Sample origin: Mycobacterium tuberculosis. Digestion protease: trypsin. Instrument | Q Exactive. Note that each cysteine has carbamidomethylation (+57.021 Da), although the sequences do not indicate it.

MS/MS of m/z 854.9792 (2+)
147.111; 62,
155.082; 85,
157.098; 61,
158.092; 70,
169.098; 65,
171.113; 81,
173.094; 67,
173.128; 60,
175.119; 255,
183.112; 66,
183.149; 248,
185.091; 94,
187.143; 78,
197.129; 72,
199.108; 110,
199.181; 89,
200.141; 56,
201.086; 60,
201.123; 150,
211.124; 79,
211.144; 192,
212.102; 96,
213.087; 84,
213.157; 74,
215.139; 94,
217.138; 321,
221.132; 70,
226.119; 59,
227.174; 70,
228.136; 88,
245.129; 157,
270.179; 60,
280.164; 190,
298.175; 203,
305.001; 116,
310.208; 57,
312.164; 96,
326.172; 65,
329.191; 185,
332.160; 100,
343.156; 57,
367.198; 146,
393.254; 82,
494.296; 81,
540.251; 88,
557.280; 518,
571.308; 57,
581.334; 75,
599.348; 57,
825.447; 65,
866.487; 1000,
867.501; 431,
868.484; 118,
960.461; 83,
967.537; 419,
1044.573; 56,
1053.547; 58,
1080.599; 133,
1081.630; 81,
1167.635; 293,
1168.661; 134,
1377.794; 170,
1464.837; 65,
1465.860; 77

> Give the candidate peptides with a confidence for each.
{"MISPLSLTPLVPMPGR": "99%"}

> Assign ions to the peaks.
175.119 is y1 +R, 329.191 is y3 +PG, 557.280 is y5 +PM, 866.487 is y8 +PLV, 967.537 is y9 +T, 1080.599 is y10 +L, 1167.635 is y11 +S, 1377.794 is y13 +PL, 1464.837 is y14 +S, 245.129 is b2 +MI, 332.160 is b3 +S, 158.092 is y1-17, 312.164 is y3-17, 540.251 is y5-17, 825.447 is b8-18, 217.138 is a2, 155.082 is internal-PG, 157.098 is internal-SP-28, 171.113 is internal-TP-28, 173.128 is internal-IS-28, 183.112 is internal-IS-18, 183.149 is internal-PL-28, 185.091 is internal-SP, 187.143 is internal-LT-28, 199.108 is internal-TP, 201.123 is internal-IS, 211.144 is internal-PL, 213.157 is internal-LV, 215.139 is internal-LT, 280.164 is internal-ISP-18, 298.175 is internal-ISP, 310.208 is internal-PLV

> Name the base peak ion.
Ion: y8. m/z: 866.487. Corresponds to the last 8 residues (PLVPMPGR), charge 1+.

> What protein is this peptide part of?
Uncharacterized protein Rv2627c (Rv2627c, P9WL67), residues 328 to 343.